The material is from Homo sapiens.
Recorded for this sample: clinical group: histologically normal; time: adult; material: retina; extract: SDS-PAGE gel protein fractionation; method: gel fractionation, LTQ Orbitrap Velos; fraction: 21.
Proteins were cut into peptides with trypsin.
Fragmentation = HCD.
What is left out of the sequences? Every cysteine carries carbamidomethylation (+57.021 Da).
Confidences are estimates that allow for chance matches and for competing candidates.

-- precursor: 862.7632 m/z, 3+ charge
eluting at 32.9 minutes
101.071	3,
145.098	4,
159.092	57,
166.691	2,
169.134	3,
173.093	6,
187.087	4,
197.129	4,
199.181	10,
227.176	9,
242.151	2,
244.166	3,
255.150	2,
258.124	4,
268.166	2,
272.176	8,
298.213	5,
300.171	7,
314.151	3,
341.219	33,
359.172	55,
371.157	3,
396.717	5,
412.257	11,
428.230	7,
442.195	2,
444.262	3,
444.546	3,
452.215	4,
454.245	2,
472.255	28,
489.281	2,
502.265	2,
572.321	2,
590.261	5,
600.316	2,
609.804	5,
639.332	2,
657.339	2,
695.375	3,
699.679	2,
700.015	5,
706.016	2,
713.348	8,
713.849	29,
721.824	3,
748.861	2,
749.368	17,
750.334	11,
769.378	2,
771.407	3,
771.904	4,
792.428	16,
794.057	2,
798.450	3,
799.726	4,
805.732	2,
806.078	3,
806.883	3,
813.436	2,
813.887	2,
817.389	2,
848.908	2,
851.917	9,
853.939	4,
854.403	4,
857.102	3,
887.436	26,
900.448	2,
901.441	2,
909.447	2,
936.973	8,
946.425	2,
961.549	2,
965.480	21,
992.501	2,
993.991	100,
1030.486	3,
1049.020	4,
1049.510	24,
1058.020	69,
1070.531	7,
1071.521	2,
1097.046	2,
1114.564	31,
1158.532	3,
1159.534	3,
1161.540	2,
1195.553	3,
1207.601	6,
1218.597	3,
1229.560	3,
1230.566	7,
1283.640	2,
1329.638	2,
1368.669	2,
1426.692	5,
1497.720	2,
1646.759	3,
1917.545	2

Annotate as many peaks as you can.
101.071 (Q immonium); 145.098 (a2); 159.092 (W immonium); 173.093 (b2); 242.151 (int. LQ); 244.166 (y2); 258.124 (int. AW); 272.176 (int. WL-CO); 300.171 (int. WL); 341.219 (y3); 359.172 (b3); 396.717 (y8(2+)); 412.257 (y4); 428.230 (int. WLQ); 444.262 (a4); 452.215 (int. PPGEA); 454.245 (b4-H2O); 472.255 (b4); 572.321 (a5); 600.316 (b5); 609.804 (y12(2+)); 639.332 (b6-H2O); 657.339 (b6); 695.375 (y7); 771.904 (y15(2+)); 792.428 (y8); 851.917 (y16(2+)); 887.436 (y17(2+)); 936.973 (y18(2+)); 965.480 (y19(2+)); 992.501 (y10); 993.991 (y20(2+)); 1049.020 (y21-H2O(2+)); 1049.510 (y21-NH3(2+)); 1058.020 (y21(2+)); 1114.564 (y22(2+)); 1207.601 (y23(2+)); 1218.597 (y12)

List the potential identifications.
#1 TAWLQGGVACRPAPEEAPPGEAPPK, firm